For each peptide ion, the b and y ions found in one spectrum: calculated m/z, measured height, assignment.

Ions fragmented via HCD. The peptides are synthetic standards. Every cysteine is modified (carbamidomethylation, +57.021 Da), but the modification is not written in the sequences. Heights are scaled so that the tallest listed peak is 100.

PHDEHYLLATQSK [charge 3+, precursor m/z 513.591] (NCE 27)
(147.113, 8) <y1>
(234.145, 14) <y2>
(235.119, 23) <b2>
(308.627, 36) <b5++>
(324.190, 2) <y6++>
(350.146, 10) <b3>
(362.203, 4) <y3>
(380.732, 2) <y7++>
(390.159, 94) <b6++>
(446.701, 80) <b7++>
(462.263, 4) <y8++>
(463.251, 23) <y4>
(479.188, 5) <b4>
(503.243, 33) <b8++>
(530.793, 8) <y9++>
(534.288, 61) <y5>
(538.762, 10) <b9++>
(589.285, 5) <b10++>
(595.314, 8) <y10++>
(616.247, 57) <b5>
(647.372, 100) <y6>
(652.828, 40) <y11++>
(653.315, 26) <b11++>
(696.831, 4) <b12++>
(721.357, 49) <y12++>
(760.456, 50) <y7>
(779.311, 14) <b6>
(892.395, 7) <b7>
(923.520, 13) <y8>

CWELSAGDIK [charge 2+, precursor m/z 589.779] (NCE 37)
(147.113, 71) <y1>
(260.197, 100) <y2>
(347.117, 54) <b2>
(375.224, 12) <y3>
(432.245, 31) <y4>
(476.160, 46) <b3>
(503.282, 29) <y5>
(589.244, 3) <b4>
(590.314, 72) <y6>
(703.398, 58) <y7>
(832.441, 60) <y8>
(1018.520, 9) <y9>

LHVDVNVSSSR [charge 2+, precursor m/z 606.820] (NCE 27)
(175.119, 1) <y1>
(251.150, 100) <b2>
(262.151, 1) <y2>
(349.183, 2) <y3>
(350.219, 31) <b3>
(436.215, 6) <y4>
(465.246, 8) <b4>
(535.283, 3) <y5>
(550.278, 76) <y10++>
(564.314, 7) <b5>
(649.326, 14) <y6>
(678.357, 2) <b6>
(748.395, 12) <y7>
(777.425, 3) <b7>
(863.422, 45) <y8>
(951.489, 1) <b9>
(962.490, 89) <y9>
(1099.549, 1) <y10>